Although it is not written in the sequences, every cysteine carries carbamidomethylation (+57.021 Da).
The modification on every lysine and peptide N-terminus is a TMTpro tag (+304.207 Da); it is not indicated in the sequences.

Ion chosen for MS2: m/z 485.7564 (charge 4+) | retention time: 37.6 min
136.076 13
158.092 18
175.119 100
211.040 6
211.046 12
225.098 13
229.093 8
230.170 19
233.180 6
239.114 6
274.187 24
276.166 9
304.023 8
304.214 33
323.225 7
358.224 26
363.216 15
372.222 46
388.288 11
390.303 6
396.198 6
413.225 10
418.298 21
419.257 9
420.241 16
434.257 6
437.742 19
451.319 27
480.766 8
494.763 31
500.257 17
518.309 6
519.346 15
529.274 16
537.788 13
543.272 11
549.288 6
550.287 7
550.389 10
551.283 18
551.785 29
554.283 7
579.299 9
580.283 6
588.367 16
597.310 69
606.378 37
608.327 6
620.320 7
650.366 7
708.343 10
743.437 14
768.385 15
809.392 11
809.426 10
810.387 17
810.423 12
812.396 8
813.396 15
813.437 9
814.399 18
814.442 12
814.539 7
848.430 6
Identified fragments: y1+ +R 175.119, y2+ +T 276.166, y3+ +H 413.225, y4+ +S 500.257, y5+ +P 597.310, b1+ +L 418.298, b2+ +T 519.346, b3+ +S 606.378, b4+ +H 743.437, b4++ 372.222, b5++ +M 437.742, b6++ +N 494.763, b7++ +N 551.785, b8++ +L 608.327, y1-NH3+ 158.092, y3-NH3+ 396.198, y5-H2O+ 579.299, y5-NH3+ 580.283, y6-NH3+ 708.343, b3-H2O+ 588.367, b4-H2O++ 363.216, b7-NH3++ 543.272, a1+ 390.303, int. SH 225.098, int. NN 229.093, int. HT 239.114
Suggested sequence: LTSHMNNLQPSHTR [firm, 99%]
PTMs: only the fixed ones
Formula: C75[13C]7H135N25[15N]2O25S
Calculated mass: 1939.0019 Da
Precursor error: -2.8 ppm
Share of listed intensity explained: 54%
Backbone bonds with an ion: 13 of 13
Order not shown by the fragments: none

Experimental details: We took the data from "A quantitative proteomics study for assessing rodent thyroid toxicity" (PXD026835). organism=Rattus norvegicus. Conditions of this sample: strain: Wistar (RjHan:WI), male; material: liver; fraction: 2. Proteins were subjected to digestion with trypsin. How were the spectra acquired? On Q Exactive HF, using HCD.